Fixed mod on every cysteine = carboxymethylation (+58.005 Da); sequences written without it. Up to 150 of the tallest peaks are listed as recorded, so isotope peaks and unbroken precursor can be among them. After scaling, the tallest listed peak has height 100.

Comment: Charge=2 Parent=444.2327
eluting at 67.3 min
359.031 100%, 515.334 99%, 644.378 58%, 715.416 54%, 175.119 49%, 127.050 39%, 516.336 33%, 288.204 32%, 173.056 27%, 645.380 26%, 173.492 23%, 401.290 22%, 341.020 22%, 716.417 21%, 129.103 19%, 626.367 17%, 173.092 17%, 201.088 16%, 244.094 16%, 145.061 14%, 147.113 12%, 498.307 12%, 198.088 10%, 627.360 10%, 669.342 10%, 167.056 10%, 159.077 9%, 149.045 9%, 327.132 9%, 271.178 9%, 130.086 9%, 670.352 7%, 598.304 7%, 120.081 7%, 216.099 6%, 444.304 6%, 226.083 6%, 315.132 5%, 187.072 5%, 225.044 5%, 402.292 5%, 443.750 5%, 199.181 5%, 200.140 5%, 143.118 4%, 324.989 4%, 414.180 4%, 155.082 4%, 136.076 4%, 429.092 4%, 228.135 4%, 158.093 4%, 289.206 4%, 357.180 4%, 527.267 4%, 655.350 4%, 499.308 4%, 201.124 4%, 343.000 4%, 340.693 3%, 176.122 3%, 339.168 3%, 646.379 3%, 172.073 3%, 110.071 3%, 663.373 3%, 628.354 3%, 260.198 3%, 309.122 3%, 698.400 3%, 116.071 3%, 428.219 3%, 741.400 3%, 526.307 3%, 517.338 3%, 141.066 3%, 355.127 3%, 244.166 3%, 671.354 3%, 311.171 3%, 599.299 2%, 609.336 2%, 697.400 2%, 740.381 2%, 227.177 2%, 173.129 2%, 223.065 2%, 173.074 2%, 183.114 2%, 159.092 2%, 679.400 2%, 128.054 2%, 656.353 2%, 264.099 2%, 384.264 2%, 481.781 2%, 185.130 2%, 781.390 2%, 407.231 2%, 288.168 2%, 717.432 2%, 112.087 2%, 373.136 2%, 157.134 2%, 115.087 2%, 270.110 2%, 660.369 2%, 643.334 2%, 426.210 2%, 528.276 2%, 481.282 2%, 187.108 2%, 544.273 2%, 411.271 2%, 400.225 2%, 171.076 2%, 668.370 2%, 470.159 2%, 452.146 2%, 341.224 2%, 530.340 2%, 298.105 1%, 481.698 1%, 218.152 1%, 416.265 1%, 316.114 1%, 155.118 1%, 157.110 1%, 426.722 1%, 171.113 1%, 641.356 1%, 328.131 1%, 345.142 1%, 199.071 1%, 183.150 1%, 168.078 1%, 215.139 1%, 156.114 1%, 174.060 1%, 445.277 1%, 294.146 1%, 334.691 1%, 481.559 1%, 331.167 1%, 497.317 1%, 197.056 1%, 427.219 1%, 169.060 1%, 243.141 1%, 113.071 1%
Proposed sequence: GDAENLLR
Confidence: 99%
Alternatives: none found
Modifications: none | Molecular formula: C36H62N12O14 | Calculated mass: 886.4508 Da | Intensity explained: 56% | Cleavages seen: 6 of 7 | Protein match: SH2 domain-containing adapter protein B (SHB, Q15464) | Residues: 418-425 | Organism: Homo sapiens | Neutral mass: 886.451 Da
Fragment ions:
175.12 y_1
288.20 y_2
401.29 y_3
515.33 y_4
644.38 y_5
715.42 y_6
173.06 b_2
244.09 b_3
373.14 b_4
157.11 y_1-18
158.09 y_1-17
271.18 y_2-17
384.26 y_3-17
498.31 y_4-17
626.37 y_5-18
627.36 y_5-17
697.40 y_6-18
226.08 b_3-18
355.13 b_4-18
470.16 b_5-17
145.06 a_2
216.10 a_3
345.14 a_4
159.08 internal-DA-28
173.09 internal-AE-28
187.07 internal-DA
199.18 internal-LL-28
200.14 internal-NL-28
201.09 internal-AE
227.18 internal-LL
228.14 internal-NL
298.11 internal-DAE-18
315.13 internal-AEN
316.11 internal-DAE
339.17 internal-ENL-18
357.18 internal-ENL
428.22 internal-AENL
112.09 imm(R-17)
176.12 y_1 13C
289.21 y_2 13C
402.29 y_3 13C
499.31 y_4-17 13C
516.34 y_4 13C
517.34 y_4 13C2
645.38 y_5 13C
646.38 y_5 13C2
716.42 y_6 13C

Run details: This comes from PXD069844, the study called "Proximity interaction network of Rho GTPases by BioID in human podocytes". The sample analysed here came from Homo sapiens. BioID proximity labelling in immortalized human podocytes with BirA-tagged RhoA, Rac1 and Cdc42 baits. Baits cover wild-type, nucleotide-free and constitutively active forms to map interactors of each nucleotide state. Conditions of this sample: material: immortalized podocytes, streptavidin pulldown; treatment: BioID bait Rac1; genotype: wild type. The sample was digested using trypsin. Measurements were performed with Orbitrap Fusion as the instrument.